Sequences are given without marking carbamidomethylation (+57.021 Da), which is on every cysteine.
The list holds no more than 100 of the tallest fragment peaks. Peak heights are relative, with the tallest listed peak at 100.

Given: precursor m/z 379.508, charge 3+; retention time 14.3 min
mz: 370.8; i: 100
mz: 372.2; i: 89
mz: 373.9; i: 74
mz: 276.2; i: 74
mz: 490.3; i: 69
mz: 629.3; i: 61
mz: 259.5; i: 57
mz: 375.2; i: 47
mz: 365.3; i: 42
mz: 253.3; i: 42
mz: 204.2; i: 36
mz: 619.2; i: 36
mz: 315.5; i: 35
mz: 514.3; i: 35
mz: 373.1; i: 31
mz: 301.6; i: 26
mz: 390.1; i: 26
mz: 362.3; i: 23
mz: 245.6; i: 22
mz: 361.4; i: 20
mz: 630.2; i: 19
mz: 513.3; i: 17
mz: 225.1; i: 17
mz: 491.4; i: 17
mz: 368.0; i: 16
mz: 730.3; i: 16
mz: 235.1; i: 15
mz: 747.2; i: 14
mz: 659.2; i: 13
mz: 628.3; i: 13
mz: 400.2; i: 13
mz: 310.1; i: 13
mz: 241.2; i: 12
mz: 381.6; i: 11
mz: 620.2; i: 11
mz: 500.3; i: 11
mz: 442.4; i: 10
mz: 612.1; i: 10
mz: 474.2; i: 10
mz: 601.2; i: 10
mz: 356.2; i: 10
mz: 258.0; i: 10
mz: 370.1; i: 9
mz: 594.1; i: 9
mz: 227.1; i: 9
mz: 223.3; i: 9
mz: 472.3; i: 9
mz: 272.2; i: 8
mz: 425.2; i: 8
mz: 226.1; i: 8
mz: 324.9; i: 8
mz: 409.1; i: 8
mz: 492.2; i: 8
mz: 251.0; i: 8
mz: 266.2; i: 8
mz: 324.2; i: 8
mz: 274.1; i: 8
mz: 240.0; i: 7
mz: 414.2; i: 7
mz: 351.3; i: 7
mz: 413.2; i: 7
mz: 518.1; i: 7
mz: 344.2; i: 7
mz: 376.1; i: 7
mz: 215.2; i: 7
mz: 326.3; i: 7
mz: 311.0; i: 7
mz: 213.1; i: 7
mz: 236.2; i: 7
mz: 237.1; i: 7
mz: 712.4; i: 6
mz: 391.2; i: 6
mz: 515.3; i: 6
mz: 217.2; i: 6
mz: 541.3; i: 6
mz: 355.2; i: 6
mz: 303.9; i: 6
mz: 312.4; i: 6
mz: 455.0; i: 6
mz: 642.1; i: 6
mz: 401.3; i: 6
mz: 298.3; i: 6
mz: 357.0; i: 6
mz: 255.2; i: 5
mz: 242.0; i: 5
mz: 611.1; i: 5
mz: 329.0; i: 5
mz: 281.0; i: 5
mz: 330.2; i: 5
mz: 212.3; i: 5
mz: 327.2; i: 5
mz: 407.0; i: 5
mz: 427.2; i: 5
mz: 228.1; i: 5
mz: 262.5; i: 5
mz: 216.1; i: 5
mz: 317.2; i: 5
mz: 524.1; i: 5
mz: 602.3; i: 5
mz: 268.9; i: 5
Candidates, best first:
1. HDHQEDVTR	0.99
Modifications: none
Monoisotopic mass: 1135.5006 Da
Explained intensity: 35%
Cleavages seen: 6 of 8
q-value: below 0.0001
From protein: Uncharacterized protein YfjC (yfjC, O31556)
Location: 179-187
Taxon: Bacillus subtilis
Identified fragments: 225.1 = a(2); 235.1 = b(2)-H2O; 245.6 = y(4)^2; 259.5 = b(4)^2; 276.2 = y(2); 310.1 = y(5)^2; 372.2 = b(3)-H2O; 373.1 = b(3)-H2O isotope; 375.2 = y(3); 376.1 = y(3) isotope; 381.6 = b(6)^2; 390.1 = b(3); 391.2 = b(3) isotope; 490.3 = y(4); 491.4 = y(4) isotope; 500.3 = y(8)^2; 518.1 = b(4); 619.2 = y(5); 620.2 = y(5) isotope

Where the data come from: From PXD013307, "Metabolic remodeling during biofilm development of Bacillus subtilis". organism=Bacillus subtilis subsp. subtilis NCIB 3610 = ATCC 6051 = DSM 10. Sample details: strain: NCIB 3610; material: pellicle biofilm cells; time: 28 h. Digestion: trypsin. Note that fragmentation was by HCD. Expect fragment mass errors of up to 0.5 m/z.